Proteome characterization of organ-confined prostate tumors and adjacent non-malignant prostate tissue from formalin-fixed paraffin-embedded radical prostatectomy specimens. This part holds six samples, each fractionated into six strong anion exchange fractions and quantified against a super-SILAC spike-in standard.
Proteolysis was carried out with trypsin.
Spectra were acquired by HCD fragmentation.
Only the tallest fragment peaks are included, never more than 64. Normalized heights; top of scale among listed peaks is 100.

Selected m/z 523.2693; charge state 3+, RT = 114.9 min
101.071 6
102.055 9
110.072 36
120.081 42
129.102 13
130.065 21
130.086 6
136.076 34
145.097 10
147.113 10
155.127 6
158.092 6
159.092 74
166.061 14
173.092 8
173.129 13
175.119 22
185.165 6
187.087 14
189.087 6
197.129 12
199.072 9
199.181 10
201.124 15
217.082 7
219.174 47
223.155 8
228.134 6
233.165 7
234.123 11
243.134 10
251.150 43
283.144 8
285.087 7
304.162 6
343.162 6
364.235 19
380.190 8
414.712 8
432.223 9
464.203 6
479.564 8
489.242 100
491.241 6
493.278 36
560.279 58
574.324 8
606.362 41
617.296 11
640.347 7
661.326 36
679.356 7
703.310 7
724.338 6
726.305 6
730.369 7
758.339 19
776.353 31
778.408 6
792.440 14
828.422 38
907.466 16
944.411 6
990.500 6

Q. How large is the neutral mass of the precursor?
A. It is 1566.786 Da, since (m/z − 1.00728) × 3 gives that value.

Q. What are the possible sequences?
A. IHLQ[+0.9840]LWDTAGQER (99%)

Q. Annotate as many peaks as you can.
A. 489.24 (y4) | 159.09 (imm W) | 560.28 (y5) | 251.15 (b2) | 606.36 (b5) | 661.33 (y6) | 493.28 (b4) | 110.07 (imm H) | 776.35 (y7) | 175.12 (y1) | 758.34 (y7-H2O) | 364.24 (b3) | 907.47 (b7) | 792.44 (b6) | 243.13 (internal LQ[+0.9840]) | 145.10 (internal TA-CO) | 199.07 (internal DT-H2O) | 102.06 (imm E) | 432.22 (y3) | 173.09 (internal TA) | 223.16 (a2) | 380.19 (internal HLQ[+0.9840]) | 217.08 (internal DT) | 189.09 (internal DT-CO) | 158.09 (y1-NH3) | 990.50 (b8-H2O) | 101.07 (imm Q) | 304.16 (y2)

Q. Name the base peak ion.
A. For m/z 489.242, the assignment is y4: the last 4 residues (GQER), charge 1+.

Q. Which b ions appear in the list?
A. b2, b3, b4, b5, b6 and b7.

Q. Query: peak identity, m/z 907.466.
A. mz=907.466; ion=b7; description=the first 7 residues (IHLQLWD), charge 1+

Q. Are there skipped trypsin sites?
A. Missed cleavages: none.